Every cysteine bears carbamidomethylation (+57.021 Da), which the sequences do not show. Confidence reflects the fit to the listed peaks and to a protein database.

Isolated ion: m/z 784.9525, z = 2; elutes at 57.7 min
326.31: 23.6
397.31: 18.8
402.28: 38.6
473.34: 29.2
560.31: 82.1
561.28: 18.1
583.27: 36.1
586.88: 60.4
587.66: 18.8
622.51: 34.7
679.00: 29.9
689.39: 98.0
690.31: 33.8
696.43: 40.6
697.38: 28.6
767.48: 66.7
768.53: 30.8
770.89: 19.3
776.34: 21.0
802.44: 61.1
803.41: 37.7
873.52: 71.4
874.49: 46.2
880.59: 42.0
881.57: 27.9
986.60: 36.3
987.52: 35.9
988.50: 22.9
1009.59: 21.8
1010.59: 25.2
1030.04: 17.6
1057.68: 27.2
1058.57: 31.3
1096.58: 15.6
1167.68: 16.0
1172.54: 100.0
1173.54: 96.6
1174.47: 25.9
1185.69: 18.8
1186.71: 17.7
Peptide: ALAQQALALESAGAVR [high, 99%]
Modifications: none | Chemical formula: C67H117N21O22 | Theoretical neutral mass: 1567.8682 Da | Order not fixed by the main ion series: A1-Q4, G13-R16
Assignments: 689.39 -> y7, 560.31 -> y6, 873.52 -> y9, 767.48 -> b8, 802.44 -> y8, 874.49 -> y9 iso1, 880.59 -> b9, 696.43 -> b7, 402.28 -> y4, 803.41 -> y8 iso1, 986.60 -> y10, 583.27 -> b6, 690.31 -> y7 iso1, 768.53 -> b8 iso1, 473.34 -> y5, 881.57 -> b9 iso1, 1057.68 -> y11, 1009.59 -> b10, 1185.69 -> y12, 561.28 -> y6 iso1, 1186.71 -> y12 iso1, 1167.68 -> b12, 1096.58 -> b11

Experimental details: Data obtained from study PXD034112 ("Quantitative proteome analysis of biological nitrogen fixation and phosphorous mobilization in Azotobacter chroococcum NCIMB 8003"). Experimental condition: organism: Azotobacter chroococcum; strain: NCIMB 8003; material: cells. For digestion, trypsin was used. Recorded with CID fragmentation (instrument: Orbitrap Fusion). Fragment tolerance: 0.5 m/z.